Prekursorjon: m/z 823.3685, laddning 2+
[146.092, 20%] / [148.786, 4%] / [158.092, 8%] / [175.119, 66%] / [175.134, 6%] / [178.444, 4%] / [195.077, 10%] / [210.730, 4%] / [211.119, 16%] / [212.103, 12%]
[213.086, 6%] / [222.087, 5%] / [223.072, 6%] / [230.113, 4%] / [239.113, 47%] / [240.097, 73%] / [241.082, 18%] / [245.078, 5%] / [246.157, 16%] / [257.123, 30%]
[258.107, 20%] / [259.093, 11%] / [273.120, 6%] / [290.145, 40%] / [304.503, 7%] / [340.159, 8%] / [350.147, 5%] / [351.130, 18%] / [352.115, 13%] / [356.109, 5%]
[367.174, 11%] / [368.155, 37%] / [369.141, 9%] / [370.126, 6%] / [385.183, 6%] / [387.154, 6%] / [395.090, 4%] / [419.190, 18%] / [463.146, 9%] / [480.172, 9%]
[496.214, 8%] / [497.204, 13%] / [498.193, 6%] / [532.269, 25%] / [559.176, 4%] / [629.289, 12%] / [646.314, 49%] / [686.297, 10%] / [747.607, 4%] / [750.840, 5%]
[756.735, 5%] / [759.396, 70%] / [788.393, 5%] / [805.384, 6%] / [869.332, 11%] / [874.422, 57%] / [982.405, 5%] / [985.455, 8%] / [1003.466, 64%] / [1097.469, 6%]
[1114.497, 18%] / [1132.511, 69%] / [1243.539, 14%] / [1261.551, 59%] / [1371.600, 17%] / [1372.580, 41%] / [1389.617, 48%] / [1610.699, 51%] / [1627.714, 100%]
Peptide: QQQEEEDLNLEDR [very high]
Mods: none
Chemical formula: C65H104N20O30
Calculated monoisotopic mass: 1644.7227 Da
Matched intensity: 72%
Backbone bonds with an ion: 11 of 12
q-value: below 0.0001
Precursor neutral mass: 1644.722 Da
Stretches of unproven order: none
Explained peaks:
158.092  y1-NH3
175.119  y1
230.113  int(QE-CO)
239.113  b2-H2O
240.097  b2-NH3
241.082  int(EE-H2O)
245.078  int(ED)
257.123  b2
258.107  int(QE)
259.093  int(EE)
273.120  y2-NH3
290.145  y2
367.174  b3-H2O
368.155  b3-NH3
385.183  b3
419.190  y3
496.214  b4-H2O
497.204  b4-NH3
532.269  y4
629.289  y5-NH3
646.314  y5
686.297  y11-H2O++
759.396  y6
869.332  b7-H2O
874.422  y7
982.405  b8-H2O
985.455  y8-H2O
1003.466  y8
1114.497  y9-H2O
1132.511  y9
1243.539  y10-H2O
1261.551  y10
1371.600  y11-H2O
1372.580  y11-NH3
1389.617  y11

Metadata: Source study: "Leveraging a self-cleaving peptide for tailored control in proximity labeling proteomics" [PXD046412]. The sample originates from Homo sapiens. Recorded for this sample: material: cells; extract: streptavidin pull-down of biotinylated proteins. Protease: trypsin. Data were collected on Q Exactive HF. Fragments with a clear isotope pattern were recalculated as singly charged ions.